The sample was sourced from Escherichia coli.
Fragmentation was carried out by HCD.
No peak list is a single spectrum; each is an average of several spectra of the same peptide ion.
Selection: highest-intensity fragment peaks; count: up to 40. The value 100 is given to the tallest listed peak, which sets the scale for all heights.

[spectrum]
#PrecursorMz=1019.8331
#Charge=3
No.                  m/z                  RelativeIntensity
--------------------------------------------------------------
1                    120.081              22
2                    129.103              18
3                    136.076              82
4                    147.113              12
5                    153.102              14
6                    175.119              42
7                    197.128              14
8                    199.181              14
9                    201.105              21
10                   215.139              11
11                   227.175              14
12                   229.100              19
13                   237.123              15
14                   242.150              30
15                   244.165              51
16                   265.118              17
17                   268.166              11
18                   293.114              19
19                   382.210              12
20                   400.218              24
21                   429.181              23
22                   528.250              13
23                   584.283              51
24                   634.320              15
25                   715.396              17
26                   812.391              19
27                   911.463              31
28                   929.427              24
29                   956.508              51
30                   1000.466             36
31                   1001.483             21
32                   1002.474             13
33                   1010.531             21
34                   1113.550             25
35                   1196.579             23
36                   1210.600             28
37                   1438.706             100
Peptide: MVYHGNQVALTYEIPMAEVVLDFFDR (90%)
Modifications: none | Formula: C140H209N33O40S2 | Monoisotopic mass: 3056.4776 Da | Explained intensity: 71% | Source protein: Elongation factor 4 (lepA, P60785) | Position in protein: 432-457 | Taxon: Escherichia coli | Order not fixed by the main ion series: M1-V8, T11-I14, P15-M16, A17-E18, L21-D22, F23-D25
Explained peaks: {"y1": 175.119, "y4": 584.283, "y6": 812.391, "y7": 911.463, "y8": 1010.531, "y10": 1210.600, "y12": 1438.706, "b8": 929.427, "b9": 1000.466, "b10": 1113.550, "b11-H2O": 1196.579, "LT-H2O internal": 197.128, "PM-CO internal": 201.105, "LT internal": 215.139, "PM internal": 229.100, "TY-CO internal": 237.123, "TY internal": 265.118, "YE internal": 293.114, "PMAE internal": 429.181, "PMAEV internal": 528.250, "Imm-F": 120.081, "Imm-Y": 136.076, "b9 M+1": 1001.483, "b9 M+2": 1002.474}